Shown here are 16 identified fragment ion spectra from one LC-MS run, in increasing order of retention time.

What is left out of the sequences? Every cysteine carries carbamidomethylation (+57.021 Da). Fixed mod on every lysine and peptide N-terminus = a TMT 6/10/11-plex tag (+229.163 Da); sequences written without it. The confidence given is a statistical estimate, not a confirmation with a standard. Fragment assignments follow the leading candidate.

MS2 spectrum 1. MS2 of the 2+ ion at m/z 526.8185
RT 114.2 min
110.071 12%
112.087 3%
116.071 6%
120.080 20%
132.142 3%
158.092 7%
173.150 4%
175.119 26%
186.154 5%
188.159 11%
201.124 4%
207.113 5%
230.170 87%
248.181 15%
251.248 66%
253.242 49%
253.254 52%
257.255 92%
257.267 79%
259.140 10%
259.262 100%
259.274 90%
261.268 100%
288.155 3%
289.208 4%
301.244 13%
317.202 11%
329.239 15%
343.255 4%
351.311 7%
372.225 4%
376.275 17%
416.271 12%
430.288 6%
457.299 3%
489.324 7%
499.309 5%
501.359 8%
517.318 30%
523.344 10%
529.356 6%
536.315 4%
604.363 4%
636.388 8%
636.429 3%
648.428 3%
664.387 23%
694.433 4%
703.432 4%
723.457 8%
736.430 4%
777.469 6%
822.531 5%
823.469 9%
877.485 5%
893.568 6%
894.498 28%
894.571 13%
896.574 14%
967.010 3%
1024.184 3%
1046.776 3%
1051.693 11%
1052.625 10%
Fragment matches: 112.087: immonium R-NH3, 120.080: immonium F, 158.092: y1-NH3, 175.119: y1, 230.170: intact tag, 259.140: y2-NH3, 289.208: a1, 317.202: b1, 372.225: y3-NH3, 430.288: b2, 489.324: a3, 499.309: b3-H2O, 517.318: b3, 536.315: y4, 636.388: a4, 664.387: b4, 736.430: y6, 777.469: b5, 1052.625: prec
Hits: {"SLSFLTR": "fairly confident"}
Cleavages seen: 6 of 6; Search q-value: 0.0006

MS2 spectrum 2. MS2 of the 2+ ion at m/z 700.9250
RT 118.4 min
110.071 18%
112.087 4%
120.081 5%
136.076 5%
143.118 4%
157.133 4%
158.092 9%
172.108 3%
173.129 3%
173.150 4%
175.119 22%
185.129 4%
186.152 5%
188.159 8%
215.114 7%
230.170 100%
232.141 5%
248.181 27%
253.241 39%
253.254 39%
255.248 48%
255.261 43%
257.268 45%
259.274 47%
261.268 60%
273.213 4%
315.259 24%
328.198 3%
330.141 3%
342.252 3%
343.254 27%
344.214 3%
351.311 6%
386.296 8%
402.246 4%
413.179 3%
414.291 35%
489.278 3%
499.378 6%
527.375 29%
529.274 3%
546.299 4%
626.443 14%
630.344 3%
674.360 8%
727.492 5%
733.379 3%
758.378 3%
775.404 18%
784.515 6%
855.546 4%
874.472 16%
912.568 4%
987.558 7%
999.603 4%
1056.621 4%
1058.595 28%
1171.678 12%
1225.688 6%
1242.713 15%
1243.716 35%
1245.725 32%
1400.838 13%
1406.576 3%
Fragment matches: 112.087: immonium R-NH3, 158.092: y1-NH3, 175.119: y1, 215.114: y2-NH3, 230.170: intact tag, 232.141: y2, 315.259: a1, 328.198: y3-NH3, 343.254: b1, 386.296: a2, 402.246: y4, 414.291: b2, 489.278: y5, 499.378: a3, 527.375: b3, 529.274: y6-NH3, 546.299: y6, 626.443: b4, 674.360: y8, 727.492: b5, 758.378: y9-NH3, 775.404: y9, 784.515: b6, 855.546: b7, 874.472: y10, 912.568: b8, 987.558: y11, 999.603: b9, 1056.621: b10, 1058.595: y12, 1400.838: prec
Hits: {"LALVTGAGSGIGR": "confident"}
Cleavages seen: 12 of 12; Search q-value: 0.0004

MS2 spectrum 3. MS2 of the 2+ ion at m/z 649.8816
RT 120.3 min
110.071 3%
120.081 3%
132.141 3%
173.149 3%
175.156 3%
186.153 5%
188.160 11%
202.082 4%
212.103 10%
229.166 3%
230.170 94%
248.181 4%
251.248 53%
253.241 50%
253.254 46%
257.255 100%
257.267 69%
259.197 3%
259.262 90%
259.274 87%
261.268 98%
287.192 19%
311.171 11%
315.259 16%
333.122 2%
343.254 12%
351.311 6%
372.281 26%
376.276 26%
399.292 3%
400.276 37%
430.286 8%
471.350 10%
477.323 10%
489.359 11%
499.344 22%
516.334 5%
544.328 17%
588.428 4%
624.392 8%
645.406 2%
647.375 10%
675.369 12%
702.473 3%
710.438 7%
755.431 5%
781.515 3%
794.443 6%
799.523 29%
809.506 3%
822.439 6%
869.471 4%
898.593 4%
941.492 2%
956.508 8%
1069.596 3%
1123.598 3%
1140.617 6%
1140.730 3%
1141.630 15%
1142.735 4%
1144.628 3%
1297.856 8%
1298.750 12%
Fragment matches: 120.081: immonium F, 230.170: intact tag, 315.259: a1, 343.254: b1, 376.276: y1, 430.286: b2, 477.323: y2, 516.334: a3, 544.328: b3, 624.392: y3, 647.375: a4, 675.369: b4, 755.431: y4, 794.443: a5, 822.439: b5, 869.471: y5, 956.508: y6, 1298.750: prec
Hits: {"LSNMFTK": "fairly confident"}
Cleavages seen: 6 of 6; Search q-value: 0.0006

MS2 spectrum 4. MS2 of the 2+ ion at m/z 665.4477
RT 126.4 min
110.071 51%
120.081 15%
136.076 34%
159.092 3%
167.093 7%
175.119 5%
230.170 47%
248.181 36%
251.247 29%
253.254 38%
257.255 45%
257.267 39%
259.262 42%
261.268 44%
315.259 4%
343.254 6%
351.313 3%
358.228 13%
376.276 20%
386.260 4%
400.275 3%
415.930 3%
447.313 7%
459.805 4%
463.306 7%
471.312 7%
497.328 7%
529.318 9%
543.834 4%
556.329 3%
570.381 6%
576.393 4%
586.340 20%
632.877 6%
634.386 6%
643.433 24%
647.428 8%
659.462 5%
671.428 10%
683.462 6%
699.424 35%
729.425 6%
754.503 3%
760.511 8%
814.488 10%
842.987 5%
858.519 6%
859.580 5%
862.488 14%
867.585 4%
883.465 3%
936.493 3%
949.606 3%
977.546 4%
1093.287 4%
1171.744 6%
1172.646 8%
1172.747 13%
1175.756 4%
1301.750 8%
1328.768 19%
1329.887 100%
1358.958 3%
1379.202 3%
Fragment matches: 230.170: intact tag, 358.228: b1, 376.276: y1, 463.306: y2, 471.312: b2, 570.381: b3, 576.393: y3, 647.428: y4, 683.462: b4, 754.503: b5, 760.511: y5, 859.580: y6, 867.585: b6, 1329.887: prec
Hits: {"QIVLALSK": "fairly confident"}
Cleavages seen: 7 of 7; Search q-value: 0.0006

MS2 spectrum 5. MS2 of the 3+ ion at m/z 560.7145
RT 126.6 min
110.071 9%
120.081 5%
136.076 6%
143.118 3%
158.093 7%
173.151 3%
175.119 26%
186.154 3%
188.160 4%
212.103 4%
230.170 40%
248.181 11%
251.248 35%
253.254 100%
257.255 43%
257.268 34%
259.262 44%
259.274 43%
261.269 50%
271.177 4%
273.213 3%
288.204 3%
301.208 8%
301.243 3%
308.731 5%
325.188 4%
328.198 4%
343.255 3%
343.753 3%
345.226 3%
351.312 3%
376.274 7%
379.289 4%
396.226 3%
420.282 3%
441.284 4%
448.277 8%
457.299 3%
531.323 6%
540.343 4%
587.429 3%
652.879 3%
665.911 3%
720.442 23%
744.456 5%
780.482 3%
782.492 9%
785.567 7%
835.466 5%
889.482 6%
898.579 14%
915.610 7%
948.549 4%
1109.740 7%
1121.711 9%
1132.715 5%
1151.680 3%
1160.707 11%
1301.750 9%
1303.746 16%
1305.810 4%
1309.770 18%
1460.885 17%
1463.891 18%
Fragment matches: 158.093: y1-NH3, 175.119: y1, 230.170: intact tag, 271.177: y2-NH3, 288.204: y2, 343.753: b2²⁺, 441.284: y4-NH3, 587.429: b1, 782.492: y7, 785.567: b3, 1109.740: b6
Hits: {"KVVLPNLAVIR": "fairly confident"}
Cleavages seen: 7 of 10; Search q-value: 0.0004

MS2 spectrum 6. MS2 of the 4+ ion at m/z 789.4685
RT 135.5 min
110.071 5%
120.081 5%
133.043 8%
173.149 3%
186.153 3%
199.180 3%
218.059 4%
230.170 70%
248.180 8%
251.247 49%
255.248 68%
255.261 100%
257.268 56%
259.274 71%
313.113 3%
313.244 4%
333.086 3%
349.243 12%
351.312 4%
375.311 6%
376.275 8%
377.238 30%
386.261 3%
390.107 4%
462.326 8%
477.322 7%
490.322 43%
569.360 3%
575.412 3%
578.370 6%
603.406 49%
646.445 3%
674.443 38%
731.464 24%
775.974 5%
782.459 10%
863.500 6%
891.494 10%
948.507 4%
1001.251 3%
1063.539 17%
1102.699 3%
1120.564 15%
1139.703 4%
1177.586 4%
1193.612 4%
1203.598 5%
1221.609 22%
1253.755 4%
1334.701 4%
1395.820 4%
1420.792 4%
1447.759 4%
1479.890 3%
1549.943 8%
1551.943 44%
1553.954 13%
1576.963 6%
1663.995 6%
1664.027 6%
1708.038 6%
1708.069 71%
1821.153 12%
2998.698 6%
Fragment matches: 120.081: immonium F, 133.043: immonium C(cam), 218.059: internal GC, 230.170: intact tag, 333.086: internal CGD, 349.243: a1, 376.275: y1, 377.238: b1, 390.107: internal GCGD, 462.326: a2, 477.322: y2, 490.322: b2, 569.360: internal PKN, 575.412: a3, 578.370: y3, 603.406: b3, 646.445: a4, 674.443: b4, 731.464: b5, 782.459: y5, 863.500: a6, 891.494: b6, 948.507: b7, 1063.539: b8, 1120.564: b9, 1193.612: a10, 1203.598: b10-H2O, 1221.609: b10, 1253.755: y7, 1334.701: b11, 1708.069: y9, 1821.153: y10
Hits: {"FLLAGCGDGTIIPKNKGFTTK": "confident"}
Cleavages seen: 17 of 20; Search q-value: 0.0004

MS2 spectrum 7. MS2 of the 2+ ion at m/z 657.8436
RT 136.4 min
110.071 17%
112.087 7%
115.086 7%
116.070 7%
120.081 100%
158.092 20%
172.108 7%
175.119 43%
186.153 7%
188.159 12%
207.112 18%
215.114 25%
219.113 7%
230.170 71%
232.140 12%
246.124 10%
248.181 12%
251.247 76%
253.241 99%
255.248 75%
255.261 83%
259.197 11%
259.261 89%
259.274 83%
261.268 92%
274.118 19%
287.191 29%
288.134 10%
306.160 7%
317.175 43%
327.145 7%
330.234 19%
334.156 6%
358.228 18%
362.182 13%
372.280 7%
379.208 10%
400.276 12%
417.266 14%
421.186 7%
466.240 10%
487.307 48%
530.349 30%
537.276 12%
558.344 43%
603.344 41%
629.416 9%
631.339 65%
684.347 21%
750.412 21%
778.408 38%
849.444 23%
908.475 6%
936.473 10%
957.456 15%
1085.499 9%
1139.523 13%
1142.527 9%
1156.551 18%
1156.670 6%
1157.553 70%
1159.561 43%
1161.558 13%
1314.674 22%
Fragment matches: 112.087: immonium R-NH3, 120.081: immonium F, 158.092: y1-NH3, 175.119: y1, 215.114: y2-NH3, 230.170: intact tag, 232.140: y2, 259.197: a1, 287.191: b1, 330.234: a2, 358.228: b2, 362.182: y3-NH3, 379.208: y3, 417.266: a3, 421.186: internal SWF, 466.240: y4, 537.276: y5, 603.344: a4, 631.339: b4, 684.347: y6, 750.412: a5, 778.408: b5, 849.444: b6, 936.473: b7, 957.456: y8, 1314.674: prec
Hits: {"GASWFASFGR": "confident"}
Cleavages seen: 8 of 9; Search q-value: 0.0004

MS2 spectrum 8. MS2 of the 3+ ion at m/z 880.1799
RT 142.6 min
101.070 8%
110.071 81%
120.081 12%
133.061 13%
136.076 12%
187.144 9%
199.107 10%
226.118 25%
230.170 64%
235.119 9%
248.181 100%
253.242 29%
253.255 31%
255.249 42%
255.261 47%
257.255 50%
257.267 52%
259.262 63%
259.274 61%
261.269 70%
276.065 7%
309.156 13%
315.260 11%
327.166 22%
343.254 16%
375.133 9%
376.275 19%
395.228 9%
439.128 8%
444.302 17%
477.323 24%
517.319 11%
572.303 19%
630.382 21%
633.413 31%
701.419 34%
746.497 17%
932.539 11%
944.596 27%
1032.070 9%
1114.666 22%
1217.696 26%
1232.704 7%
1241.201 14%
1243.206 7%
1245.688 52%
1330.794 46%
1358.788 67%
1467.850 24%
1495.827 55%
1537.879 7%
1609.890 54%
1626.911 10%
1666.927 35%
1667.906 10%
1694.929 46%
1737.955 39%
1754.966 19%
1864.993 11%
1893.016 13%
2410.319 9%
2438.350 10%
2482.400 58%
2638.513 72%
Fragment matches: 120.081: immonium F, 136.076: immonium Y, 230.170: intact tag, 376.275: y1, 477.323: y2, 517.319: b3, 633.413: y4, 746.497: y5, 932.539: b6-NH3, 944.596: y7, 1032.070: b17²⁺, 1666.927: a13, 1694.929: b13, 1893.016: b15, 2638.513: prec
Hits: {"SSLYLRPTFIGTEPTLGVTK": "fairly confident"}
Cleavages seen: 7 of 19; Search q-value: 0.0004

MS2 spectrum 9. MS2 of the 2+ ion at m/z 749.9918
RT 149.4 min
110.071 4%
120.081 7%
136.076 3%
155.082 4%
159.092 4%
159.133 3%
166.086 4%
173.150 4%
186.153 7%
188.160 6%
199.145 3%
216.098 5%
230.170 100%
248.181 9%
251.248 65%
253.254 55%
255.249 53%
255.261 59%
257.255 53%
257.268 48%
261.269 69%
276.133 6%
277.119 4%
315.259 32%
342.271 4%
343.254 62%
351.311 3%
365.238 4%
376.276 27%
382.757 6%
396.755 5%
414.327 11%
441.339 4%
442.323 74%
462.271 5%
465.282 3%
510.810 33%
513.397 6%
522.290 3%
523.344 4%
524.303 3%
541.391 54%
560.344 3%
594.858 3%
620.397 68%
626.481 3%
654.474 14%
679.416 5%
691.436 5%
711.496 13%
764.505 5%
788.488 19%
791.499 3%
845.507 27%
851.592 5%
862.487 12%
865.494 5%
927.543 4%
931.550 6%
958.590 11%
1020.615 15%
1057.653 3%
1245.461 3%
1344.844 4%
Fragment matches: 120.081: immonium F, 230.170: intact tag, 315.259: a1, 343.254: b1, 376.276: y1, 414.327: a2, 442.323: b2, 513.397: a3, 523.344: y2, 541.391: b3, 620.397: y3, 626.481: a4, 654.474: b4, 691.436: y4, 711.496: b5, 788.488: y5, 845.507: y6, 958.590: y7, 1057.653: y8
Hits: {"LVVIGPAPFK": "confident"}
Cleavages seen: 9 of 9; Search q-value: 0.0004

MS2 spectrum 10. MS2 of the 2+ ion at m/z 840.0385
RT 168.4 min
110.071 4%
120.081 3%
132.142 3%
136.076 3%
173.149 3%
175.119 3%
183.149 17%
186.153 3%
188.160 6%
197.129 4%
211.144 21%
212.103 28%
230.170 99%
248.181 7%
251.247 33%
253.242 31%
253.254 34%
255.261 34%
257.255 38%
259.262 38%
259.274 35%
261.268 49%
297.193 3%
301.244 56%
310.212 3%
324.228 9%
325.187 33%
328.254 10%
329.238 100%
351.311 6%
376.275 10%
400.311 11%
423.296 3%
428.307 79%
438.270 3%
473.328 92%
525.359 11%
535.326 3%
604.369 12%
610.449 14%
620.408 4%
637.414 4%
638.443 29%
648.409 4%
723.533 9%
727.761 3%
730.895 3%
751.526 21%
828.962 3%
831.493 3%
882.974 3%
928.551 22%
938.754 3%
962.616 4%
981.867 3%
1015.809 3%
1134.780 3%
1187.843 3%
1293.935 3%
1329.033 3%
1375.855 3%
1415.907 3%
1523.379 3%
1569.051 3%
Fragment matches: 183.149: internal PI-CO, 197.129: internal VP, 211.144: internal PI, 212.103: internal PN, 230.170: intact tag, 301.244: a1, 310.212: internal VPI, 324.228: internal PIL, 325.187: internal LPN, 329.238: b1, 376.275: y1, 400.311: a2, 423.296: internal VPIL, 428.307: b2, 438.270: internal ILPN, 473.328: y2, 525.359: b3, 535.326: internal PILPN, 604.369: y3, 610.449: a4, 638.443: b4, 648.409: internal PILPNL, 723.533: a5, 751.526: b5, 831.493: y5, 928.551: y6, 962.616: b7
Hits: {"VVPILPNLMPK": "confident"}
Cleavages seen: 10 of 10; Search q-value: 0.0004

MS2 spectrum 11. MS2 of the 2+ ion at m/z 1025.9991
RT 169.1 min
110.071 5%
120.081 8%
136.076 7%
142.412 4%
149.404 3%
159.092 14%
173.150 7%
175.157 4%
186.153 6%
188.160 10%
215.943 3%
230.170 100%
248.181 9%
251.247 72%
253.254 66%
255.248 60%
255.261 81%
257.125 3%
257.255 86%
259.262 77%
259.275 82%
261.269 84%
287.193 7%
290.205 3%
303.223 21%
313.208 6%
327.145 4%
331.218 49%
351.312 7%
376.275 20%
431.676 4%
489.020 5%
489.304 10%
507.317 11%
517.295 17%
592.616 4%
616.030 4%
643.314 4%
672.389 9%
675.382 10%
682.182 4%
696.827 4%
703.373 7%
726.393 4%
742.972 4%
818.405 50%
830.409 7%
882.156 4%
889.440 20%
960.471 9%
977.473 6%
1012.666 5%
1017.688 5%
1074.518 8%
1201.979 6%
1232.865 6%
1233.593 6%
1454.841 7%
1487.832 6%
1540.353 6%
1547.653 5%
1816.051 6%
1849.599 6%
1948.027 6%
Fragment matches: 120.081: immonium F, 136.076: immonium Y, 159.092: immonium W, 230.170: intact tag, 257.125: internal AAN, 303.223: a1, 331.218: b1, 376.275: y1, 489.304: a2, 507.317: y2, 517.295: b2, 675.382: a3, 703.373: b3, 818.405: b4, 830.409: y4, 889.440: b5, 960.471: b6, 977.473: y5, 1074.518: b7, 1233.593: y8
Hits: {"TWWDAANFCYMK": "confident"}
Cleavages seen: 10 of 11; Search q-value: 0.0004

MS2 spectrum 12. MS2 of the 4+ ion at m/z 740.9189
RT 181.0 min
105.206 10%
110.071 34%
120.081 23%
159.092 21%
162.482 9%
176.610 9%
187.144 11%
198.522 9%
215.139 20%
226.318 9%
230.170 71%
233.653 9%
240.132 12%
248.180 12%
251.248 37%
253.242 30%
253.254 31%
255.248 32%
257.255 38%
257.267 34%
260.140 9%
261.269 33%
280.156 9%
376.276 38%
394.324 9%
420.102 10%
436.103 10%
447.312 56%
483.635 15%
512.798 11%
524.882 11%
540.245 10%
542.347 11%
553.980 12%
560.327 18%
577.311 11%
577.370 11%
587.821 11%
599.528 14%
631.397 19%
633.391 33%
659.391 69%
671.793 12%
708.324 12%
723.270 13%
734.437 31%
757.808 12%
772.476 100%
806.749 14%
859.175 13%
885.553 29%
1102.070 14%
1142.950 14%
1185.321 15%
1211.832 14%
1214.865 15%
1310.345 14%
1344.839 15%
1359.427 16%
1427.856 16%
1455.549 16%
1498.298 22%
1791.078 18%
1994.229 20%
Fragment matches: 159.092: immonium W, 230.170: intact tag, 240.132: internal PAA, 376.276: y1, 447.312: y2, 560.327: b4, 631.397: a5, 633.391: y3, 659.391: b5, 734.437: y4, 772.476: b6, 885.553: b7
Hits: {"VGSSVIITCTIVSNPAAIDVTWAK": "fairly confident"}
Cleavages seen: 8 of 23; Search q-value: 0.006

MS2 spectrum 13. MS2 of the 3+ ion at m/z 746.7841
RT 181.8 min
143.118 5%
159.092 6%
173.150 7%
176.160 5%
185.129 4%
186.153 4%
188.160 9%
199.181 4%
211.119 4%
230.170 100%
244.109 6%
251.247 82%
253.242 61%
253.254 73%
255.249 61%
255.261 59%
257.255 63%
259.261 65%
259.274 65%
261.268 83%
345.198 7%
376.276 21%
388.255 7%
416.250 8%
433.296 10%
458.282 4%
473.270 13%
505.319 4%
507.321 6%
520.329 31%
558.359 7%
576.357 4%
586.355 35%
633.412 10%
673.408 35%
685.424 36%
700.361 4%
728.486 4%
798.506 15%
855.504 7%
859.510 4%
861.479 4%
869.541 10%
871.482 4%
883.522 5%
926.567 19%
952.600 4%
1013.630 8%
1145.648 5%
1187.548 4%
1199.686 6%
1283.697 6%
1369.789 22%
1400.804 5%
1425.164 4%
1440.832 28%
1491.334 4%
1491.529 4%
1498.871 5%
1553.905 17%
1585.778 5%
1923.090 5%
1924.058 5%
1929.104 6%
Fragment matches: 159.092: immonium W, 230.170: intact tag, 376.276: y1, 388.255: a1, 416.250: b1, 473.270: b2, 505.319: y2, 507.321: y7²⁺, 558.359: a3, 576.357: y3, 586.355: b3, 673.408: y4, 685.424: b4, 798.506: b5, 869.541: b6, 883.522: y6-NH3, 926.567: b7, 1013.630: y7, 1199.686: y9, 1369.789: y11, 1440.832: y12
Hits: {"WGLVIAGIADIARPAEK": "confident"}
Cleavages seen: 13 of 16; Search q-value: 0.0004

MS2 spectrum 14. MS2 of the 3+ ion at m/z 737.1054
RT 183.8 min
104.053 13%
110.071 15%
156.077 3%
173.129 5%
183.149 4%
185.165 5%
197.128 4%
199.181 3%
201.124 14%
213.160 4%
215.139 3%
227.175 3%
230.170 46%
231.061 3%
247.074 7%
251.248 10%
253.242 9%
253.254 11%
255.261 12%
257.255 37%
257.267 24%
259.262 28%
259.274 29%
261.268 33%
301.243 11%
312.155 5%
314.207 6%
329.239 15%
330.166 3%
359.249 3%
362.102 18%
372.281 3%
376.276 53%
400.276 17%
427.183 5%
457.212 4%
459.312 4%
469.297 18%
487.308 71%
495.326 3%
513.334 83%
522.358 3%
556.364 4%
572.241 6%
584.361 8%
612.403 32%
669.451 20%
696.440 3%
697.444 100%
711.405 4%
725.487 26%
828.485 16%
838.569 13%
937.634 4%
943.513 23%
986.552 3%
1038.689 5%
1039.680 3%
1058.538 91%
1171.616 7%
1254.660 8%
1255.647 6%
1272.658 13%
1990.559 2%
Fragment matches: 104.053: immonium M, 110.071: immonium H, 173.129: internal TV-CO, 185.165: internal VL-CO, 197.128: internal IT-H2O, 199.181: internal LL-CO, 201.124: internal TV, 213.160: internal VL, 215.139: internal IT, 227.175: internal LL, 230.170: intact tag, 231.061: internal DD, 247.074: internal MD, 301.243: a1, 312.155: internal DIT-H2O, 314.207: internal ITV, 329.239: b1, 330.166: internal DIT, 359.249: y1-NH3, 362.102: internal MDD, 372.281: a2, 376.276: y1, 400.276: b2, 457.212: internal PIMD, 459.312: a3, 469.297: b3-H2O, 487.308: b3, 495.326: y2-H2O, 513.334: y2, 556.364: a4, 572.241: internal PIMDD, 584.361: b4, 612.403: y3, 669.451: a5, 697.444: b5, 725.487: y4, 828.485: b6, 838.569: y5, 937.634: y6, 943.513: b7, 1038.689: y7, 1058.538: b8, 1171.616: b9, 1254.660: b10-H2O
Hits: {"VASPIMDDITVLLVHK": "confident"}
Cleavages seen: 15 of 15; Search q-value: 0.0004

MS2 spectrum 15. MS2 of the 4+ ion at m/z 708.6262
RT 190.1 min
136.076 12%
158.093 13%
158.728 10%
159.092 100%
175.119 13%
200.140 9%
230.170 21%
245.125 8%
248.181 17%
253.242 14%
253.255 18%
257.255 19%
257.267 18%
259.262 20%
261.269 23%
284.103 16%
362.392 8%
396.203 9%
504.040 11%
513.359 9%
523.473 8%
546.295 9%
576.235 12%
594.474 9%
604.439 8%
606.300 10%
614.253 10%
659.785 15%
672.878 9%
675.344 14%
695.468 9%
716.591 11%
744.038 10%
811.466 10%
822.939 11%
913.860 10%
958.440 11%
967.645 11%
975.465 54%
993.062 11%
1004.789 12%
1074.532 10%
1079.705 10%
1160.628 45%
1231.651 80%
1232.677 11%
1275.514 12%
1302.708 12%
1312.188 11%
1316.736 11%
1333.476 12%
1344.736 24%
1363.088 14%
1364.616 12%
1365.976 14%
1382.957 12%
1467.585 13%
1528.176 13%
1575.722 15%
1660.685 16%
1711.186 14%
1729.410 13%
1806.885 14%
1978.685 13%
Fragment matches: 136.076: immonium Y, 158.093: y1-NH3, 159.092: immonium W, 175.119: y1, 230.170: intact tag, 245.125: y2-NH3, 546.295: y5, 672.878: b10²⁺, 675.344: y6, 811.466: b5, 822.939: b12²⁺, 958.440: y8-NH3, 975.465: y8, 1074.532: y9, 1160.628: b8, 1231.651: b9, 1344.736: b10
Hits: {"NVRPDYVSAIWNIVNWENVASR": "fairly confident"}
Cleavages seen: 10 of 21; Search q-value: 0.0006

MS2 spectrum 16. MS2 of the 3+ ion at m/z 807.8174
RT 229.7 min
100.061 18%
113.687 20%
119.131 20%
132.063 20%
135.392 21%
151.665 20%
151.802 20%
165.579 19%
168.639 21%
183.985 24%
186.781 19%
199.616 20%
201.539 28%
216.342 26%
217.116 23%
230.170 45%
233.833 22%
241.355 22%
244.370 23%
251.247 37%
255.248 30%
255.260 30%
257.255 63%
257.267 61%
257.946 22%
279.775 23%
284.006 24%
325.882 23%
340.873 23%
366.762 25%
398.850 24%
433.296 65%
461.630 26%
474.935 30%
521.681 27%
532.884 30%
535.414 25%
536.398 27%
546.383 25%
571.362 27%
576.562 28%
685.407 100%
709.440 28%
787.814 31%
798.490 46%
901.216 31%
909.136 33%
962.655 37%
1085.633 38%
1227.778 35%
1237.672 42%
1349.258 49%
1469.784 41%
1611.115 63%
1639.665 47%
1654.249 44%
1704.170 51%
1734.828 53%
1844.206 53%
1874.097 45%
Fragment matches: 230.170: intact tag, 433.296: y2, 546.383: y3, 571.362: b3, 685.407: b4, 709.440: y4, 798.490: b5, 1085.633: b8
Hits: {"VIENISSLVNLTSLYLGK": "fairly confident"}
Cleavages seen: 7 of 17; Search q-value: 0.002

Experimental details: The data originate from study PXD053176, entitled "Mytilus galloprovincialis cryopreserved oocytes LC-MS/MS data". Organism(s): Mytilus galloprovincialis. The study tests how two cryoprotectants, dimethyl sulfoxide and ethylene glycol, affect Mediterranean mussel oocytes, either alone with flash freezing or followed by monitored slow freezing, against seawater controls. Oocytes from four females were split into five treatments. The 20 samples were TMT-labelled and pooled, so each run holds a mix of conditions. The sample: material: oocytes; multiplexed conditions: seawater control, DMSO 1.5 M, ethylene glycol 1.5 M, each cryoprotectant with flash freezing or monitored slow freezing; fraction: 8. Digestion enzyme: trypsin. The peptides were measured on LTQ Orbitrap Elite.